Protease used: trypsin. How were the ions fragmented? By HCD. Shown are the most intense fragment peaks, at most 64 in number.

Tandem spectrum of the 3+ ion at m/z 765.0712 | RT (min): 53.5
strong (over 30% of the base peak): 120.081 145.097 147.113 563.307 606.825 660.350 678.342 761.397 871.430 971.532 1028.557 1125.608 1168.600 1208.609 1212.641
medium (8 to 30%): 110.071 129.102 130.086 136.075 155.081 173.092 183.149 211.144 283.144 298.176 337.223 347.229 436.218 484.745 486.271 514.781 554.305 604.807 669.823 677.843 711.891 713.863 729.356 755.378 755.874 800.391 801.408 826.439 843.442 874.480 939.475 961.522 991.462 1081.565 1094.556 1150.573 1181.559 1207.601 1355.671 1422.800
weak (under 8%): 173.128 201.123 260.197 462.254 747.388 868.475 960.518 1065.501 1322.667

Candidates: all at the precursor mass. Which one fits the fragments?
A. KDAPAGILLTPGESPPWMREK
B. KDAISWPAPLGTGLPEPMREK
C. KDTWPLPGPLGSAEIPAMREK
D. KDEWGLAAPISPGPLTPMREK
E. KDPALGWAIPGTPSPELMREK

Answer: D, KDEWGLAAPISPGPLTPMREK. Count the b and y ions that match: 2 for A, 3 for B, 3 for C, 20 for D and 2 for E.

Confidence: 99%
What each peak is:
ion	m/z
y1-18	129.102
y1-17	130.086
y1	147.113
internal PG	155.081
internal IS-28	173.128
internal PI-28	183.149
internal IS	201.123
internal PI	211.144
internal PIS	298.176
b8(2+)	436.218
b9(2+)	484.745
y8(2+)	486.271
y9(2+)	514.781
y10-18(2+)	554.305
y11(2+)	606.825
y5	660.350
y13(2+)	711.891
b6	729.356
y6	761.397
b7	800.391
b8	871.430
y7	874.480
y8	971.532
y9	1028.557
b10	1081.565
y10	1125.608
b11	1168.600
y11	1212.641
b13	1322.667